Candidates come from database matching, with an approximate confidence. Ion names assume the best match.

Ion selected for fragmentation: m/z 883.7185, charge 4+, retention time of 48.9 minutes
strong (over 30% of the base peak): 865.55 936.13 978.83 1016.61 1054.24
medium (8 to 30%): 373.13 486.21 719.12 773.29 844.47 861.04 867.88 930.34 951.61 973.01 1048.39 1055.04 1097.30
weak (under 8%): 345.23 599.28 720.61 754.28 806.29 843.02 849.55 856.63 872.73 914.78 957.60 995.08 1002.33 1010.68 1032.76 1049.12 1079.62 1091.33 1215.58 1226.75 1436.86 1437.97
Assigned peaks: y8 951.61, y9 +Q 1079.62, y10 +F 1226.75, y12 +PI 1436.86, y12 2+ 719.12, y18 3+ 720.61, y19 3+ +T 754.28, y20 3+ +G 773.29, y21 3+ +V 806.29, y22 3+ +N 844.47, y24 3+ +QM[+15.9949] 936.13, y25 3+ +Q 978.83, y26 3+ +L 1016.61, y27 3+ +L 1054.24, b2 +[+57.0215]-WE 373.13, b3 +L 486.21, b4 +L 599.28, b9 1215.58, b18 2+ 1097.30, a2 345.23, y12 13C 1437.97
Interpretation: [+57.0215]-WELLQQM[+15.9949]NVGTRPINLEPIFQGYIDSLKR
Certainty: fair
Neutral mass: 3530.845 Da

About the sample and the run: The analysed material came from Homo sapiens. Recorded for this sample: clinical group: degenerated disc. Cleaved with trypsin. Fragmentation: CID; instrument: LTQ Orbitrap Velos. MS2 resolution: low (0.5 m/z tolerance).